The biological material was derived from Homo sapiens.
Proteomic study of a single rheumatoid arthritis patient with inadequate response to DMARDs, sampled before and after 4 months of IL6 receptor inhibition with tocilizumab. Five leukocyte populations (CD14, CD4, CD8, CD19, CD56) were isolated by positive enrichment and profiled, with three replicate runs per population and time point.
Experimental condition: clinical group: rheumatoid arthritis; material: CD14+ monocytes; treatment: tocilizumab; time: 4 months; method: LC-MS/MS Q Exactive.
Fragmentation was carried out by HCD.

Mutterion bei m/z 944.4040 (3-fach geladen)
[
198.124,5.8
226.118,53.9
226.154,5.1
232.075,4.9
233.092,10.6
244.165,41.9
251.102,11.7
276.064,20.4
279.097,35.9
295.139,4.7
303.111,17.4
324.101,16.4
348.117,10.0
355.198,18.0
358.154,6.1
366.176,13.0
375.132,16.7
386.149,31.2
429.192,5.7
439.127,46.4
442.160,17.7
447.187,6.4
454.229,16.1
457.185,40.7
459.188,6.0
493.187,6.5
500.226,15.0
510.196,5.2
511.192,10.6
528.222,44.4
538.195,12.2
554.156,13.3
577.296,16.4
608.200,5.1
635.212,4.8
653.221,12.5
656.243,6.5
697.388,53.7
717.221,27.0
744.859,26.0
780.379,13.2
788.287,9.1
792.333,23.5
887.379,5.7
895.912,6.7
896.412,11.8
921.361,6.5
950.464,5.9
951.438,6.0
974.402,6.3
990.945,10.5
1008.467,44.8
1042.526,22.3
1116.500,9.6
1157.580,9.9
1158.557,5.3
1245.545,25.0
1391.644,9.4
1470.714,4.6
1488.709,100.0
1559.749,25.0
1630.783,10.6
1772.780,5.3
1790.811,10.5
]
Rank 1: YDYC(+57.02)DVPQC(+57.02)AAPSFDC(+57.02)GKPQVEPK [99%]
Calculated monoisotopic mass: 2830.2037 Da; Precursor mass error: -4.8 ppm; Explained intensity: 75%; Cleavages seen: 11 of 23; Protein match: Plasminogen (PLG, P00747); Taxon: Homo sapiens; Measured neutral mass: 2830.190 Da
Marked peaks: y(13) at 1488.709; internal-PQ at 226.118; y(6) at 697.388; internal-DYC(+57.02) at 439.127; y(18)²⁺ at 1008.467; internal-PQC(+57.02)AA at 528.222; y(2) at 244.165; internal-PQC(+57.02)A at 457.185; b(2) at 279.097; internal-PQC(+57.02) at 386.149; b(5) at 717.221; y(13)²⁺ at 744.859; y(14) at 1559.749; y(9) at 1042.526; internal-C(+57.02)D at 276.064; y(3)-H2O at 355.198; b(3) at 442.160; internal-C(+57.02)AA at 303.111; internal-C(+57.02)DV at 375.132; internal-YC(+57.02) at 324.101; internal-PQVE at 454.229; internal-DYC(+57.02)D at 554.156; y(14)²⁺ at 780.379; internal-YC(+57.02)DV at 538.195; y(16)²⁺ M+1 at 896.412; a(2) at 251.102; y(15) at 1630.783; y(16) at 1790.811; y(16)²⁺ at 895.912; internal-PSFD at 447.187; internal-PQ-CO at 198.124; y(2)-H2O at 226.154; internal-C(+57.02)A at 232.075; y(13)-H2O at 1470.714